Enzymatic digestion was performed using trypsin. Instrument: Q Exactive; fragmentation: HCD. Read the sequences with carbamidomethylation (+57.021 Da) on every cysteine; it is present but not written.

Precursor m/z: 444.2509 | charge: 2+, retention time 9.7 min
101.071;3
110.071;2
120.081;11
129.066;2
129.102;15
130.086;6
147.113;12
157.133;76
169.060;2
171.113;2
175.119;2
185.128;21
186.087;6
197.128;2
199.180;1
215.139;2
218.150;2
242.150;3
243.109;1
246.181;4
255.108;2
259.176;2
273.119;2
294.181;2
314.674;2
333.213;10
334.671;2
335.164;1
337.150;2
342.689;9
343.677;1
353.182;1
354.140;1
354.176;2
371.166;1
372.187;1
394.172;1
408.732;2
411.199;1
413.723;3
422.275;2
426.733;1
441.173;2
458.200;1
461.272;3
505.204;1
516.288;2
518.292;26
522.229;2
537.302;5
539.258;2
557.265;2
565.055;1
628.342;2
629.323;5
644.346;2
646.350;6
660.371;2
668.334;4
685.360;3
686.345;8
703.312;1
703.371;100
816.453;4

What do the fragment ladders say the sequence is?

The precursor has m/z 444.2509 and charge 2+, which gives a neutral mass of 886.487 Da.

y series (read from the C-terminus; start 19.018, water plus a proton):
y1 147.113: +128.095 = K
y2 246.181: +99.068 = V
y3 333.213: +87.032 = S
y4 461.272: +128.059 = Q
y5 518.292: +57.020 = G
y6 646.350: +128.058 = Q
y7 703.371: +57.021 = G
y8 816.453: +113.082 = L/I
Remainder from the last y ion to MH+: 71.04 = A

b ladder from the N-terminus, baseline proton = 1.007:
b2 185.128: +184.121 = a gap (could be A + L/I, in either order)
b3 242.150: +57.022 = G

The match is ALGQGQSVK (calculated mass 886.487 Da). Caveat: nothing in these steps tells L from I.

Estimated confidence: firm
Fragment assignments: 147.113 = y1, 246.181 = y2, 333.213 = y3, 461.272 = y4, 518.292 = y5, 646.350 = y6, 703.371 = y7, 816.453 = y8, 408.732 = y8 2+, 185.128 = b2, 242.150 = b3, 129.102 = y1-H2O, 130.086 = y1-NH3, 628.342 = y6-H2O, 629.323 = y6-NH3, 314.674 = y6-H2O 2+, 685.360 = y7-H2O, 686.345 = y7-NH3, 343.677 = y7-NH3 2+, 353.182 = b4-NH3, 157.133 = a2, 171.113 = int(LG), 186.087 = int(GQ), 243.109 = int(GQG), 255.108 = int(GQS-H2O), 273.119 = int(GQS), 371.166 = int(GQGQ), 372.187 = int(GQSV), 101.071 = immonium Q